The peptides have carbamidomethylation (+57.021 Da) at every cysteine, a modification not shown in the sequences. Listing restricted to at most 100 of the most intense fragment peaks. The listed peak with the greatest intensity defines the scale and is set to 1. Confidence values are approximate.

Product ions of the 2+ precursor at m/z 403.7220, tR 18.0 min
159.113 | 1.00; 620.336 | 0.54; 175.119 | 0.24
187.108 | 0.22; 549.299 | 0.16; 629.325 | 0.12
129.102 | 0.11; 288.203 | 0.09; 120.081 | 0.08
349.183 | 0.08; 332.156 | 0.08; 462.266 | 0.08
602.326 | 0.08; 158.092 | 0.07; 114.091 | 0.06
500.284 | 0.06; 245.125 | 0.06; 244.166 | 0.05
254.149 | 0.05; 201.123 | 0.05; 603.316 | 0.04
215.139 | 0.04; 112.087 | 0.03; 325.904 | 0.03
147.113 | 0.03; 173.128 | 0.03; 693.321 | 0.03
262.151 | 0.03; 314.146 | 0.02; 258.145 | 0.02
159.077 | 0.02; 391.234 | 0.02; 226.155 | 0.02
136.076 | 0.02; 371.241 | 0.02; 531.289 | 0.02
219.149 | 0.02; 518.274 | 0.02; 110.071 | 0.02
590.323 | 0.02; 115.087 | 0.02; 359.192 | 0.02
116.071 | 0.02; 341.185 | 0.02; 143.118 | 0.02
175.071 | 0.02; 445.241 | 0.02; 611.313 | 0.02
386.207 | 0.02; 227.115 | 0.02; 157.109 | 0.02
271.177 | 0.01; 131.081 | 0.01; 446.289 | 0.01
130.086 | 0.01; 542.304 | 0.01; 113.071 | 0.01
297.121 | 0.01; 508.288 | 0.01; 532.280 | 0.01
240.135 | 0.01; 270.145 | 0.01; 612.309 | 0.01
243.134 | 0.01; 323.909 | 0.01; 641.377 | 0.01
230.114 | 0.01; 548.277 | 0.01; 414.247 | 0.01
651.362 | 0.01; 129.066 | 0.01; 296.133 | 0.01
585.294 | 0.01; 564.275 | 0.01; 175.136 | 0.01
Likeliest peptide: SVASLSSR
Assignment confidence: 0.99
Mods: none; Elemental formula: C32H59N11O13; Theoretical neutral mass: 805.4294 Da; Mass error: +0.1 ppm; Share of listed intensity explained: 68%; Residues whose order the peaks leave open: S1-V2
Interpreted peaks: 112.087 imm. R-NH3; 131.081 AS-CO internal; 157.109 y1-H2O+; 158.092 y1-NH3+; 159.077 AS internal; 159.113 a2+; 173.128 SL-CO internal; 175.071 SS internal; 175.119 y1+; 187.108 b2+; 201.123 SL internal; 240.135 b3-H2O+; 245.125 y2-NH3+; 258.145 b3+; 262.151 y2+; 332.156 y3-NH3+; 349.183 y3+; 359.192 ASLS internal; 445.241 y4-NH3+; 462.266 y4+; 531.289 y5-H2O+; 549.299 y5+; 602.326 y6-H2O+; 620.336 y6+

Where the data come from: Recorded for this sample: run type: standard. The peptide ions were fragmented by HCD. No biological sample was used; the peptides were synthesised.